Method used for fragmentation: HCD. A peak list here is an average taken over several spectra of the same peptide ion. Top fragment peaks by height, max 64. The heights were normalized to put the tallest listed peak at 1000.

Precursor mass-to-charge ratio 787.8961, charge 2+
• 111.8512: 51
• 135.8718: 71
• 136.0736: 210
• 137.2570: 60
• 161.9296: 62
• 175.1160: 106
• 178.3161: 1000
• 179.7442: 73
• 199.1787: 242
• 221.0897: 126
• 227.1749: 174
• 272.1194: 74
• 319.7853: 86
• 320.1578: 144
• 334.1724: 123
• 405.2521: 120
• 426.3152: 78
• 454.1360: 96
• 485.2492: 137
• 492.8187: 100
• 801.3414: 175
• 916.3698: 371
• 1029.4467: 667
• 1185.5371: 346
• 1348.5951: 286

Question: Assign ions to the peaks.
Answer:
175.1160: y1 +R
485.2492: y3 +FY
801.3414: y6 +NSD
916.3698: y7 +D
1029.4467: y8 +I
1185.5371: y10 +GV
1348.5951: y11 +Y
227.1749: b2 +LL
199.1787: a2
221.0897: int YG
320.1578: int YGV
334.1724: int LYG
136.0736: imm(Y)

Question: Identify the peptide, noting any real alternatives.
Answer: LLYGVIDNSDFYR
ID confidence: 0.99

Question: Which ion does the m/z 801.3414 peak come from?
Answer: m/z 801.3414 represents y6, namely the last 6 residues (NSDFYR), charge 1+.

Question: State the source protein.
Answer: Phosphoserine aminotransferase (serC, P23721), residues 275 to 287.

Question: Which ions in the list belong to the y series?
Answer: y1, y3, y6, y7, y8, y10 and y11.

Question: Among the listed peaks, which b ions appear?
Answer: b2.